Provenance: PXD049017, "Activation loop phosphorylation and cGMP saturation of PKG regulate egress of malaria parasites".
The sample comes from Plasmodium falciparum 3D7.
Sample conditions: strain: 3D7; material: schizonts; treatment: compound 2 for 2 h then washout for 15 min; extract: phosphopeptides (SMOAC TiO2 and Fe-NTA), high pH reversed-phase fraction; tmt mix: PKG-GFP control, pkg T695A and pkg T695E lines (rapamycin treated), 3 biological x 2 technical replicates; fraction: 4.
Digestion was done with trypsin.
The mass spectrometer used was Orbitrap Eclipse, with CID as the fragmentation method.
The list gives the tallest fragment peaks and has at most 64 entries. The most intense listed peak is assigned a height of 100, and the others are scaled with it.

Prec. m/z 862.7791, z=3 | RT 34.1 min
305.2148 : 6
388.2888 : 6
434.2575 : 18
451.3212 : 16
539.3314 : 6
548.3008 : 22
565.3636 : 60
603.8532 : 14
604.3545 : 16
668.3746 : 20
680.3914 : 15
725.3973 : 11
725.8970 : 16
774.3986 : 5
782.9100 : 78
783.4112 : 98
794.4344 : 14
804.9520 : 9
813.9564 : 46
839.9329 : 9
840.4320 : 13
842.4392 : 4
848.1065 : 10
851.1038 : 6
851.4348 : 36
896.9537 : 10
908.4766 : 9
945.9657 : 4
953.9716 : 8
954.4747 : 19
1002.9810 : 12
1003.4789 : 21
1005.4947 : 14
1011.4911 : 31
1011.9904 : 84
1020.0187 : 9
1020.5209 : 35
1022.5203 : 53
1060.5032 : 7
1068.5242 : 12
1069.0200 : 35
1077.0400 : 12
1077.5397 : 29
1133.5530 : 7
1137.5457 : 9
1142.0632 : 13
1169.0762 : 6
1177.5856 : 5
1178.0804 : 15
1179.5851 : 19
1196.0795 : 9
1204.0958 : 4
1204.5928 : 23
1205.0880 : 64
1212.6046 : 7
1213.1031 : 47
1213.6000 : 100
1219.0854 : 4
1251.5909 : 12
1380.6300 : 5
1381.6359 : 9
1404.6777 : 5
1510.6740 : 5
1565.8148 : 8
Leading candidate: [TMTpro]-ENPK[TMTpro]EENDNNNDNK[TMTpro]
Est. probability: 99%
Close rivals: none found
Formula: C88[13C]21H175N25[15N]6O40 | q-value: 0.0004 | Source protein: Rhoptry protein (PF3D7_1229300, Q8I5C6) | Protein's organism: Plasmodium falciparum | Stretches of unproven order: P3-K4
Labelled peaks:
mz,ion
305.2148,intact tag
434.2575,b1
451.3212,y1
539.3314,b4²⁺
548.3008,b2
565.3636,y2
603.8532,b5²⁺
604.3545,b5²⁺ M+1
668.3746,b6²⁺
680.3914,y3
725.3973,b7²⁺
725.8970,b7²⁺ M+1
774.3986,b8-NH3²⁺
782.9100,b8²⁺
783.4112,b8²⁺ M+1
794.4344,y4
839.9329,b9²⁺
840.4320,b9²⁺ M+1
896.9537,b10²⁺
908.4766,y5
953.9716,b11²⁺
1002.9810,b12-NH3²⁺
1003.4789,b12-NH3²⁺ M+1
1005.4947,y6-NH3
1011.4911,b12²⁺
1020.0187,y12²⁺
1022.5203,y6
1077.0400,y13²⁺
1077.5397,y13²⁺ M+1
1137.5457,y7
1251.5909,y8
1380.6300,y9